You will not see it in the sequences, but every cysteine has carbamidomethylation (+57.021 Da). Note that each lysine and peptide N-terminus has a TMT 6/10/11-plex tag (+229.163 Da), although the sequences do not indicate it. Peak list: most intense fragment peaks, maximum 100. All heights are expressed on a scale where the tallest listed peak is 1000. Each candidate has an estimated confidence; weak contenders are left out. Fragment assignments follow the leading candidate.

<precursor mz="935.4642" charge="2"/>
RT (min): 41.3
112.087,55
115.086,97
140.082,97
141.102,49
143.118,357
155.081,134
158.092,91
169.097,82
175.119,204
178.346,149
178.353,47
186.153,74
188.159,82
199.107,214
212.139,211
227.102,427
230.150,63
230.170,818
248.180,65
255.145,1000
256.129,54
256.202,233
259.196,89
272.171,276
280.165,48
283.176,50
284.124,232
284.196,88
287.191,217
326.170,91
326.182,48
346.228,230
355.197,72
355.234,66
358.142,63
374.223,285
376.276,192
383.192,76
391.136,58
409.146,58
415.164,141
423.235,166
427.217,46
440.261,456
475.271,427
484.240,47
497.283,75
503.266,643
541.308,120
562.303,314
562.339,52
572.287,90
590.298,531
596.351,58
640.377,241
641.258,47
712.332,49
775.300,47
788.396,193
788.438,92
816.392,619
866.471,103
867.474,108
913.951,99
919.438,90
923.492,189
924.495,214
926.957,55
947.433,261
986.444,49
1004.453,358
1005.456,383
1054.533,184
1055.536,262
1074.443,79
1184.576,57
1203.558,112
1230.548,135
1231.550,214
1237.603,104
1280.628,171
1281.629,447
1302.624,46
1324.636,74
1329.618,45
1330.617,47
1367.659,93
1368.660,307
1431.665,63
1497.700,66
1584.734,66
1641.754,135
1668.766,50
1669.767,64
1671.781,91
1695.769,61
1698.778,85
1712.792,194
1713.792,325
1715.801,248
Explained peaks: immonium R-NH3 112.087 | internal-PA-CO 141.102 | internal-GP 155.081 | y1-NH3 158.092 | internal-PA 169.097 | y1 175.119 | internal-TP 199.107 | internal-PE 227.102 | cleaved tag 230.170 | y2-NH3 255.145 | a1 259.196 | y2 272.171 | internal-GPE 284.124 | b1 287.191 | internal-PEV 326.170 | y3-NH3 326.182 | a2 346.228 | internal-PEM 358.142 | b2 374.223 | internal-GPEV 383.192 | internal-PEMG 415.164 | y4-NH3 423.235 | internal-PEVT 427.217 | y4 440.261 | a3 475.271 | b3 503.266 | y5 541.308 | a4 562.303 | b4-H2O 572.287 | b4 590.298 | y6 640.377 | internal-PEMGPE 641.258 | a6 788.396 | b6 816.392 | y8 866.471 | y8 13C 867.474 | a7 919.438 | y9 923.492 | y9 13C 924.495 | parent-NH3++ 926.957 | b7 947.433 | b8-H2O 986.444 | b8 1004.453 | b8 13C 1005.456 | y10 1054.533 | b10 1230.548 | y12 1280.628 | b11 1329.618 | b11 13C 1330.617 | y13 1367.659
Ranked matches:
1. GSESPEMGPEVTPAPR | 0.99
Mods: only the fixed ones
Precursor mass error: -0.1 ppm
Share of listed intensity explained: 66%
Cleavages seen: 12 of 15
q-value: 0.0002
Protein: DNA-binding protein RFX5 (RFX5, P48382)
Stretches of unproven order: P5-E6, P9-E10, P13-A14

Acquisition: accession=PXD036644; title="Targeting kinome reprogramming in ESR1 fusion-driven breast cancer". Organisms in this study: Homo sapiens and Mus musculus. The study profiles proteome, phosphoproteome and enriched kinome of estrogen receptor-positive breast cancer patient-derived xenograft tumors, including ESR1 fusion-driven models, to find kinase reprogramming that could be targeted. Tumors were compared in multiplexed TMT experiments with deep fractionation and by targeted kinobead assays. The sample: material: patient-derived xenograft tumor; clinical group: ER-positive breast cancer; fraction: 05. The proteins were cleaved with trypsin. For these measurements the instrument was LTQ Orbitrap and fragmentation was done by HCD.